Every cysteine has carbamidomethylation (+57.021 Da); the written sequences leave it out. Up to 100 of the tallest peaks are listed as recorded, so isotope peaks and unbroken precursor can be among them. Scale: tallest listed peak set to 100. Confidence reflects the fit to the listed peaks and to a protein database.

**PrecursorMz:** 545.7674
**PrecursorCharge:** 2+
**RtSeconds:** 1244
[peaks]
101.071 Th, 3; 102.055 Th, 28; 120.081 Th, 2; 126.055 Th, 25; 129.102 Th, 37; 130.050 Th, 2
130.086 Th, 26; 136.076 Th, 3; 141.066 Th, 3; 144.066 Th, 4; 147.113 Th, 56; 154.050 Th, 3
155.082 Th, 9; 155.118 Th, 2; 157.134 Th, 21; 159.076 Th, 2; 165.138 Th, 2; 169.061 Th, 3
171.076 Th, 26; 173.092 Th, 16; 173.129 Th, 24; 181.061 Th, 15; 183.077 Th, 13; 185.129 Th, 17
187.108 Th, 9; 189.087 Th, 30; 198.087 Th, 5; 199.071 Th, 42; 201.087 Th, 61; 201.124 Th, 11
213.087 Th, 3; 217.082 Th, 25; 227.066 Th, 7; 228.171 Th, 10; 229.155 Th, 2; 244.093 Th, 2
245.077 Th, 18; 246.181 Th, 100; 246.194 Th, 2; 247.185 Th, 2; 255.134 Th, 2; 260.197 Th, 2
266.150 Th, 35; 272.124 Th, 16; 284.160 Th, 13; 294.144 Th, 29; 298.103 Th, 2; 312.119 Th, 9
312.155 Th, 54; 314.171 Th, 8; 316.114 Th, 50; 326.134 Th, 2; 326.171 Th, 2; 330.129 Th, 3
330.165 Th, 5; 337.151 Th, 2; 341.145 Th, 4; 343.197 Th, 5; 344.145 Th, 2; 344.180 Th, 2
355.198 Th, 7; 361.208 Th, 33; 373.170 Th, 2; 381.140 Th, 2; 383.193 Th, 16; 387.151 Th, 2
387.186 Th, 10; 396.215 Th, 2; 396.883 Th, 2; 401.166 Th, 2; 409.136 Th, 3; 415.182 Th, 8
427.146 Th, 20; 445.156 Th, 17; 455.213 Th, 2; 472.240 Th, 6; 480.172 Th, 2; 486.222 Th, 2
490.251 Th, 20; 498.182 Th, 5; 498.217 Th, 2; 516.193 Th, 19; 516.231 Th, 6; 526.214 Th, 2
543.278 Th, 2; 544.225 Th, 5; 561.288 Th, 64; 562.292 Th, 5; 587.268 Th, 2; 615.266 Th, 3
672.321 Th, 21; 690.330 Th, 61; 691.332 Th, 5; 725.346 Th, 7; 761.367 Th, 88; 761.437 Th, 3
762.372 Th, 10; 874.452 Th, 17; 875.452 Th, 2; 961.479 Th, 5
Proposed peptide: ESLAEAEDVK
ID confidence: 0.99
Mods: none; Theoretical neutral mass: 1089.5190 Da; Cleavages seen: 9 of 9; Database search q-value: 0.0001; Protein match: DNA ligase (Lig1, Q3U4X8); Organism: Mus musculus; Precursor neutral mass: 1089.520 Da
Assigned peaks: a1 at 102.055 | y1-H2O at 129.102 | y1-NH3 at 130.086 | y1 at 147.113 | internal-LA-CO at 157.134 | internal-AE-CO at 173.092 | internal-SL-CO at 173.129 | internal-AE-H2O at 183.077 | internal-LA at 185.129 | a2 at 189.087 | b2-H2O at 199.071 | internal-AE at 201.087 | internal-SL at 201.124 | b2 at 217.082 | internal-ED-H2O at 227.066 | y2-H2O at 228.171 | y2-NH3 at 229.155 | internal-ED at 245.077 | y2 at 246.181 | y2 M+1 at 247.185 | internal-AEA at 272.124 | internal-AED-H2O at 298.103 | internal-EAE-H2O at 312.119 | b3-H2O at 312.155 | internal-LAE at 314.171 | internal-AED at 316.114 | internal-EDV-H2O at 326.134 | internal-EAE at 330.129 | b3 at 330.165 | y6-NH3 2+ at 337.151 | y3-H2O at 343.197 | internal-EDV at 344.145 | y3-NH3 at 344.180 | y3 at 361.208 | b4-H2O at 383.193 | internal-AEAE at 401.166 | internal-AEDV at 415.182 | internal-EAED at 445.156 | y4-H2O at 472.240 | y4 at 490.251 | y5-H2O at 543.278 | y5 at 561.288 | y5 M+1 at 562.292 | y6-H2O at 672.321 | y6 at 690.330 | y6 M+1 at 691.332 | y7 at 761.367 | y7 M+1 at 762.372 | y8 at 874.452 | y8 M+1 at 875.452 | y9 at 961.479

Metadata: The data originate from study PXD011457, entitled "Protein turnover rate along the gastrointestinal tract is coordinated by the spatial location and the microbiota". Material from Mus musculus was analysed. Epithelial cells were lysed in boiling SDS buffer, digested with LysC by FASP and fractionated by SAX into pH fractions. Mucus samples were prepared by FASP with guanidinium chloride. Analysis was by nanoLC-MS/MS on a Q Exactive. Method used for fragmentation: HCD.